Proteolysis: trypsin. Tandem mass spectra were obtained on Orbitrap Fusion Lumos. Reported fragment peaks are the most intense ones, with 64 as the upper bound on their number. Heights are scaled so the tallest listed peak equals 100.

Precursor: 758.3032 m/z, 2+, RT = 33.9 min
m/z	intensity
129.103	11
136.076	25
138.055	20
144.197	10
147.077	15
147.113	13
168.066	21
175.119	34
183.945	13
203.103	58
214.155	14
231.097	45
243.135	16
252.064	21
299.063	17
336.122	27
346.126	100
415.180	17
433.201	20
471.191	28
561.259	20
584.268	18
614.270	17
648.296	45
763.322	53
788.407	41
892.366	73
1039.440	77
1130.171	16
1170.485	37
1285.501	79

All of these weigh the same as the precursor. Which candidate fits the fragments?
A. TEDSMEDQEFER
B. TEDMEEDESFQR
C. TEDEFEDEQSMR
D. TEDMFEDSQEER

D (TEDMFEDSQEER). Count of matched b and y ions: 5 for A, 6 for B, 5 for C and 11 for D.

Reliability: 0.99
Matched peaks: 346.126 [b3], 1285.501 [y10], 1039.440 [y8], 892.366 [y7], 203.103 [a2], 763.322 [y6], 231.097 [b2], 648.296 [y5], 1170.485 [y9], 175.119 [y1], 561.259 [y4], 433.201 [y3]